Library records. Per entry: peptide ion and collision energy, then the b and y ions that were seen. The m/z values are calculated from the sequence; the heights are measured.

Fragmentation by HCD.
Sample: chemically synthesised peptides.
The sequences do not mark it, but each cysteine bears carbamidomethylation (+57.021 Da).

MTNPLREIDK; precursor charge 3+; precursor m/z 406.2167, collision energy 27
-----
• 147.113(158) y1
• 233.095(89) b2
• 262.140(98) y2
• 347.138(4) b3
• 375.224(26) y3
• 387.229(13) y6²⁺
• 421.713(5) b7²⁺
• 435.756(727) y7²⁺
• 492.777(616) y8²⁺
• 504.266(23) y4
• 543.301(1000) y9²⁺
• 660.367(29) y5
• 773.452(35) y6
• 870.504(269) y7
-----

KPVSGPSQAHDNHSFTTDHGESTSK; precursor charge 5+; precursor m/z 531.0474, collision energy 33
-----
• 147.113(419) y1
• 226.155(194) b2
• 234.145(352) y2
• 249.121(42) y7³⁺
• 283.668(49) b6²⁺
• 325.223(165) b3
• 327.184(84) b7²⁺
• 335.193(107) y3
• 373.177(596) y7²⁺
• 412.255(76) b4
• 422.225(369) y4
• 430.691(142) y8²⁺
• 452.553(153) b13³⁺
• 469.277(1000) b5
• 478.548(177) y13³⁺
• 481.215(263) y9²⁺
• 481.564(140) b14³⁺
• 495.262(64) b10²⁺
• 516.562(163) y14³⁺
• 530.587(138) b15³⁺
• 531.739(995) y10²⁺
• 551.267(174) y5
• 552.775(198) b11²⁺
• 554.905(73) y15³⁺
• 600.591(628) y16³⁺
• 605.273(593) y11²⁺
• 608.289(997) y6
• 609.797(302) b12²⁺
• 624.270(705) y17³⁺
• 636.294(289) b18³⁺
• 648.789(601) y12²⁺
• 666.956(109) y18³⁺
• 678.326(204) b13²⁺
• 695.967(189) y19³⁺
• 717.318(100) y13²⁺
• 728.318(309) y20³⁺
• 745.348(380) y7
• 747.325(414) y21³⁺
• 774.340(144) y14²⁺
• 776.336(935) y22³⁺
• 781.420(87) b8
• 809.358(159) y23³⁺
• 831.853(140) y15²⁺
• 852.457(73) b9
• 860.374(222) y8
• 900.383(186) y16²⁺
• 935.901(184) y17²⁺
• 961.422(160) y9
• 1062.470(202) y10
• 1209.538(99) y11
• 1209.539(99) b23²⁺
-----

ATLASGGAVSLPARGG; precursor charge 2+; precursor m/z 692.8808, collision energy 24
-----
• 173.092(65) b2
• 286.176(218) b3
• 289.162(37) y3
• 357.213(271) b4
• 360.199(22) y4
• 444.245(130) b5
• 457.252(1000) y5
• 471.262(8) y11²⁺
• 501.267(47) b6
• 514.778(27) y12²⁺
• 550.296(91) y13²⁺
• 558.288(62) b7
• 570.336(243) y6
• 606.838(163) y14²⁺
• 626.854(44) b14²⁺
• 629.325(174) b8
• 657.362(816) y15²⁺
• 657.368(816) y7
• 728.394(176) b9
• 756.436(460) y8
• 815.426(62) b10
• 827.473(132) y9
• 884.495(258) y10
• 928.510(69) b11
• 941.516(534) y11
• 1025.563(7) b12
• 1028.548(686) y12
• 1099.585(267) y13
• 1212.670(35) y14
-----

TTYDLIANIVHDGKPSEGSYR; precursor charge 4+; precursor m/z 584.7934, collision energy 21
-----
• 203.103(250) b2
• 366.166(10) b3
• 398.185(22) y7²⁺
• 411.527(7) y11³⁺
• 481.193(33) b4
• 482.244(8) y13³⁺
• 490.743(12) y9²⁺
• 520.258(23) y14³⁺
• 543.938(123) y15³⁺
• 548.257(8) y10²⁺
• 581.632(200) y16³⁺
• 594.277(19) b5
• 616.786(46) y11²⁺
• 619.327(134) y17³⁺
• 657.669(264) y18³⁺
• 666.321(23) y12²⁺
• 678.843(6) b12²⁺
• 707.354(17) b13²⁺
• 707.361(17) b6
• 712.024(1000) y19³⁺
• 722.863(10) y13²⁺
• 745.706(51) y20³⁺
• 778.398(10) b7
• 779.884(14) y14²⁺
• 795.363(23) y7
• 815.403(57) y15²⁺
• 871.945(30) y16²⁺
• 928.487(17) y17²⁺
• 986.000(9) y18²⁺
-----

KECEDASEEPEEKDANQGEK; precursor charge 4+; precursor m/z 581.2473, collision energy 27
-----
• 147.113(20) y1
• 258.145(16) b2
• 331.626(48) b5²⁺
• 333.177(19) y3
• 367.145(31) b6²⁺
• 410.661(27) b7²⁺
• 415.530(340) y11³⁺
• 418.175(22) b3
• 445.222(11) y8²⁺
• 509.744(32) y9²⁺
• 530.569(29) y14³⁺
• 539.703(21) b9²⁺
• 547.218(45) b4
• 574.265(35) y10²⁺
• 575.278(40) y5
• 622.791(1000) y11²⁺
• 646.315(21) y6
• 662.245(207) b5
• 687.313(219) y12²⁺
• 733.282(217) b6
• 751.834(255) y13²⁺
• 761.342(30) y7
• 795.350(283) y14²⁺
• 820.314(86) b7
• 830.868(38) y15²⁺
• 889.437(25) y8
• 931.373(22) b16²⁺
• 949.357(130) b8
• 1018.480(23) y9
• 1078.399(48) b9
-----

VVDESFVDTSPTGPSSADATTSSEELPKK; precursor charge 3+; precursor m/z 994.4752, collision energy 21
-----
• 147.113(6) y1
• 199.144(103) b2
• 314.171(59) b3
• 372.261(60) y3
• 443.214(94) b4
• 485.345(22) y4
• 509.774(9) y9²⁺
• 530.246(98) b5
• 560.298(11) y10²⁺
• 595.817(20) y11²⁺
• 614.387(9) y5
• 653.330(16) y12²⁺
• 677.314(188) b6
• 688.849(8) y13²⁺
• 732.365(14) y14²⁺
• 776.383(159) b7
• 824.407(30) y16²⁺
• 830.462(11) y7
• 852.918(59) y17²⁺
• 891.409(73) b8
• 903.442(15) y18²⁺
• 917.494(15) y8
• 951.968(582) y19²⁺
• 992.457(79) b9
• 995.484(1000) y20²⁺
• 1018.542(19) y9
• 1046.008(234) y21²⁺
• 1079.489(64) b10
• 1103.521(625) y22²⁺
• 1119.589(14) y10
• 1153.056(405) y23²⁺
• 1190.626(17) y11
• 1226.590(164) y24²⁺
• 1270.106(140) y25²⁺
• 1277.590(8) b12
• 1305.653(11) y12
• 1334.611(47) b13
• 1334.627(47) y26²⁺
• 1376.690(8) y13
• 1392.141(138) y27²⁺
• 1441.675(4) y28²⁺
• 1647.807(7) y16
• 1704.829(4) y17
• 1902.929(4) y19
-----

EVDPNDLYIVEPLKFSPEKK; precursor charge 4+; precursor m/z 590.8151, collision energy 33
-----
• 138.108(3) y2²⁺
• 147.113(228) y1
• 229.118(344) b2
• 251.155(20) y4²⁺
• 275.208(421) y2
• 344.145(83) b3
• 358.550(27) y9³⁺
• 368.205(7) y6²⁺
• 404.250(16) y3
• 432.253(59) y7²⁺
• 434.587(8) y11³⁺
• 472.282(23) y12³⁺
• 488.795(28) y8²⁺
• 501.303(188) y4
• 526.636(29) y13³⁺
• 537.321(1000) y9²⁺
• 555.241(164) b5
• 588.335(114) y5
• 601.843(293) y10²⁺
• 651.377(781) y11²⁺
• 670.268(407) b6
• 673.038(252) y17³⁺
• 707.919(802) y12²⁺
• 711.381(32) y18³⁺
• 735.404(179) y6
• 783.352(284) b7
• 789.451(843) y13²⁺
• 845.993(70) y14²⁺
• 863.499(109) y7
• 903.506(66) y15²⁺
• 946.415(86) b8
• 960.527(55) y16²⁺
• 976.583(40) y8
• 1059.499(14) b9
• 1073.635(348) y9
• 1202.678(101) y10
• 1301.746(83) y11
• 1414.830(5) y12
-----

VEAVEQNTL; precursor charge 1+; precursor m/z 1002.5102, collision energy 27
-----
• 229.118(353) b2
• 233.150(70) y2
• 300.155(1000) b3
• 347.193(126) y3
• 399.224(437) b4
• 475.251(365) y4
• 528.266(350) b5
• 604.294(216) y5
• 656.325(451) b6
• 703.362(84) y6
• 770.368(290) b7
• 774.399(90) y7
• 871.416(290) b8
-----

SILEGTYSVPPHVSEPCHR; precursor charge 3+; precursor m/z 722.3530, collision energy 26
-----
• 175.119(14) y1
• 201.123(282) b2
• 314.207(137) b3
• 443.250(44) b4
• 511.235(24) y8²⁺
• 559.762(25) y9²⁺
• 569.261(58) y4
• 608.288(1000) y10²⁺
• 657.822(91) y11²⁺
• 701.338(153) y12²⁺
• 782.870(235) y13²⁺
• 785.336(64) y6
• 833.394(132) y14²⁺
• 851.415(21) b8
• 861.904(506) y15²⁺
• 884.404(44) y7
• 926.426(293) y16²⁺
• 982.968(343) y17²⁺
• 1118.516(54) y9
• 1215.569(253) y10
-----

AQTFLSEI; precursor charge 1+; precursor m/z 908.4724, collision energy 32
-----
• 132.102(28) y1
• 200.103(968) b2
• 301.151(1000) b3
• 348.177(169) y3
• 448.219(177) b4
• 461.261(56) y4
• 561.303(78) b5
• 648.335(35) b6
-----

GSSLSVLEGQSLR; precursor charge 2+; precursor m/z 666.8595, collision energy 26
-----
• 145.061(39) b2
• 175.119(165) y1
• 232.093(37) b3
• 288.203(103) y2
• 345.177(69) b4
• 345.182(69) y6²⁺
• 375.235(121) y3
• 432.209(105) b5
• 451.259(29) y8²⁺
• 503.294(119) y4
• 531.277(99) b6
• 551.317(35) y10²⁺
• 560.315(588) y5
• 689.358(663) y6
• 773.404(81) b8
• 802.442(1000) y7
• 901.510(375) y8
• 988.542(577) y9
• 1101.626(51) y10
-----